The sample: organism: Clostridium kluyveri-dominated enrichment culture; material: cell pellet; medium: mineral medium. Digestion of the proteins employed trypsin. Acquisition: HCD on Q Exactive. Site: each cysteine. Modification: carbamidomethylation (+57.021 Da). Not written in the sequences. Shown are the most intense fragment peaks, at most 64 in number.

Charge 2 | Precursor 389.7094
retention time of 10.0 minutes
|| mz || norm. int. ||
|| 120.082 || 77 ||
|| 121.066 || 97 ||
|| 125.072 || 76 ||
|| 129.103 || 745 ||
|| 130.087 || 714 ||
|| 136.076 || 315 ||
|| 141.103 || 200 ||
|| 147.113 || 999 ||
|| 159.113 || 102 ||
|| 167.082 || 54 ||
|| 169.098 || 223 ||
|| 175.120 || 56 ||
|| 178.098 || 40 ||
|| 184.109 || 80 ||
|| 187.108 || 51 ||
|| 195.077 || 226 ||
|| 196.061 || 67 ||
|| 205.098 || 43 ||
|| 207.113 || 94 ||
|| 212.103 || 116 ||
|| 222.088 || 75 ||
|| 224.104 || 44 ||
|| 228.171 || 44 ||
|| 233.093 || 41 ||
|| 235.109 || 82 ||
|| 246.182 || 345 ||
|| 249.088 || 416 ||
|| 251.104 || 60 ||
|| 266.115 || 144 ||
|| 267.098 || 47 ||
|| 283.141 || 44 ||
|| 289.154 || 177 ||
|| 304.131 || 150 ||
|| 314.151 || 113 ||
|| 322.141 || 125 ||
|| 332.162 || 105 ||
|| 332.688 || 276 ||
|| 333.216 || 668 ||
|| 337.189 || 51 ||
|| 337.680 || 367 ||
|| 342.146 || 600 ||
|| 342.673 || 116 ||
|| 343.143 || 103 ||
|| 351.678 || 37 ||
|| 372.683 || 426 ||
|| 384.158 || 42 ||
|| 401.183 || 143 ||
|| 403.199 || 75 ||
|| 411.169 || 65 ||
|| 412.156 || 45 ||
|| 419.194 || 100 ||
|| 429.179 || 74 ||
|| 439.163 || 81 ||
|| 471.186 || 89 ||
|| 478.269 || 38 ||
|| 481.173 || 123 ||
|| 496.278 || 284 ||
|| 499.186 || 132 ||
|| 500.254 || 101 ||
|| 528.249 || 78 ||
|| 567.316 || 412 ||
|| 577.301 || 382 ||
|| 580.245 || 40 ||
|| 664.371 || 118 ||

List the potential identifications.
NPAYSVK
Reliability: near certain, 99%

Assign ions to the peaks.
147.113  y1
246.182  y2
333.216  y3
496.278  y4
567.316  y5
664.371  y6
332.688  y6++
212.103  b2
283.141  b3
129.103  y1-H2O
130.087  y1-NH3
228.171  y2-H2O
478.269  y4-H2O
195.077  b2-NH3
266.115  b3-NH3
429.179  b4-NH3
184.109  a2
141.103  internal PA-CO
159.113  internal SV-CO
169.098  internal PA
187.108  internal SV
207.113  internal AY-CO
233.093  internal YS-H2O
235.109  internal AY
251.104  internal YS
304.131  internal AYS-H2O
322.141  internal AYS
332.162  internal PAY
419.194  internal PAYS
136.076  immonium Y

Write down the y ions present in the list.
y1, y2, y3, y4, y5 and y6.

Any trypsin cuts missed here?
None present.

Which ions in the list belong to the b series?
b2 and b3.